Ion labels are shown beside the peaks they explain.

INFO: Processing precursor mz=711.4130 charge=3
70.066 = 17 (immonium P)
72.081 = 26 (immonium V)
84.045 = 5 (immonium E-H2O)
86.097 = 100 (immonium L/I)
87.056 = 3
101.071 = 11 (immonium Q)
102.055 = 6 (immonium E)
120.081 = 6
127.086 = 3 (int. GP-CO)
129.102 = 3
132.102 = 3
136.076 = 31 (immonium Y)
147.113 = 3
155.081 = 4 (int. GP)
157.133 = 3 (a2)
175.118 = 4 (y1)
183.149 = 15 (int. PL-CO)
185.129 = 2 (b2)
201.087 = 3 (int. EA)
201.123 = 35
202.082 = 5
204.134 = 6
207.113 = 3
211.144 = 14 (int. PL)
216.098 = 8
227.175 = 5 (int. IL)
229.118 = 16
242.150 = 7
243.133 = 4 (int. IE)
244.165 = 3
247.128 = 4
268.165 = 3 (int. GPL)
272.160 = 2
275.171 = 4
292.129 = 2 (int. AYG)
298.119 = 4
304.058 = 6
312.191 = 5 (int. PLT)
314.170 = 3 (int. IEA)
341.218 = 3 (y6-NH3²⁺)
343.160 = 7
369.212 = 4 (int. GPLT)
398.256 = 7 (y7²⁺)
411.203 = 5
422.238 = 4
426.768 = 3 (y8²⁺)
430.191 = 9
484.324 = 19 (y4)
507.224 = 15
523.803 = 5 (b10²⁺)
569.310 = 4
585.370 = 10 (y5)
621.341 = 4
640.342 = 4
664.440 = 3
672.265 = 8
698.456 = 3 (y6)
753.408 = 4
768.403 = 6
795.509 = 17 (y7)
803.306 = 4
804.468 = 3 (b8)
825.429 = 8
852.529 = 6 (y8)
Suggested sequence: IAAQHGILIEAYGPLTPVLR
Confidence: 90%
Next best: none
Modified residues: none
Elemental formula: C99H162N26O26
Monoisotopic mass: 2131.2154 Da
Mass error: +0.8 ppm
Cleavages seen: 9 of 19
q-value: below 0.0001
Taxon: Cryptococcus neoformans
Measured neutral mass: 2131.217 Da
Order not shown by the fragments: I1-A2, A3-L8, I9-E10, A11-Y12, P17-L19
Probably co-isolated: DINSPIILQVSQGGAAFFAGK/3 at m/z 711.72, with 147.113 -> y1, 204.134 -> y2, 229.118 -> b2, 275.171 -> y3, 343.160 -> b3, 422.238 -> y4, 430.191 -> b4, 569.310 -> y5, 640.342 -> y6, 753.408 -> b7, 768.403 -> y8, 825.429 -> y9

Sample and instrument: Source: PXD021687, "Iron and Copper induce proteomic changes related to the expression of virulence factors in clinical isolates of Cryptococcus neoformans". Sample from Cryptococcus neoformans VNI. Sample details: strain: clinical isolate 2807 (VNI); material: cytoplasmic protein extract of yeast cells; medium: minimal medium. The proteins were cleaved with trypsin. The instrument in this experiment was Q Exactive HF.